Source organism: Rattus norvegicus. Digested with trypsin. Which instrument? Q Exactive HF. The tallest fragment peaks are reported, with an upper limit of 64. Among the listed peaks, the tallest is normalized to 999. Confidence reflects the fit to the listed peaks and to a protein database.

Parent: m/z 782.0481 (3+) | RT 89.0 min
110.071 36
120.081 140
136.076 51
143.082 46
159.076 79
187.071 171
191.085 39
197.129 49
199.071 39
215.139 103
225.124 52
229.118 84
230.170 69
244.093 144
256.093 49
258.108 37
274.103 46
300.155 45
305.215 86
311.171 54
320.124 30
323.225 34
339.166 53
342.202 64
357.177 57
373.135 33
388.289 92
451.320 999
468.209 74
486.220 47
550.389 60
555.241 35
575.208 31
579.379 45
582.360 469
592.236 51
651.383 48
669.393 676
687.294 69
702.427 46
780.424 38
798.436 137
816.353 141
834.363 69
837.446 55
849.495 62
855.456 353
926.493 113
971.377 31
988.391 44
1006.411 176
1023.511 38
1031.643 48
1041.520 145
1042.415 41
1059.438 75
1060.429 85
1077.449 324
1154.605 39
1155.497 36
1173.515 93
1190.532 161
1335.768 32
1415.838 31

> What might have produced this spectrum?
ELGGESNFGDALLDAGESMK(tmtpro) [firm, 99%]

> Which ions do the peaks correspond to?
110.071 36 ?
120.081 140 imm. F
136.076 51 ?
143.082 46 ?
159.076 79 int GE-CO
187.071 171 int GE
191.085 39 ?
197.129 49 ?
199.071 39 ?
215.139 103 a2
225.124 52 b2-H2O
229.118 84 int LD
230.170 69 ?
244.093 144 int GGE
256.093 49 int GES-H2O
258.108 37 int AGE
274.103 46 int GES
300.155 45 b3
305.215 86 cleaved tag
311.171 54 ?
320.124 30 int FGD
323.225 34 ?
339.166 53 b4-H2O
342.202 64 int LLD
357.177 57 b4
373.135 33 int DAGE
388.289 92 ?
451.320 999 y1
468.209 74 b5-H2O
486.220 47 b5
550.389 60 ?
555.241 35 b6-H2O
575.208 31 ?
579.379 45 ?
582.360 469 y2
592.236 51 ?
651.383 48 y3-H2O
669.393 676 y3
687.294 69 b7
702.427 46 ?
780.424 38 y4-H2O
798.436 137 y4
816.353 141 b8-H2O
834.363 69 b8
837.446 55 y5-H2O
849.495 62 ?
855.456 353 y5
926.493 113 y6
971.377 31 ?
988.391 44 b10-H2O
1006.411 176 b10
1023.511 38 y7-H2O
1031.643 48 ?
1041.520 145 y7
1042.415 41 ?
1059.438 75 b11-H2O
1060.429 85 b11-NH3
1077.449 324 b11
1154.605 39 y8
1155.497 36 ?
1173.515 93 b12-NH3
1190.532 161 b12
1335.768 32 ?
1415.838 31 ?

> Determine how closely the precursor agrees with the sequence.
Using the theoretical m/z of 782.0481, one obtains an error of 0.0 ppm.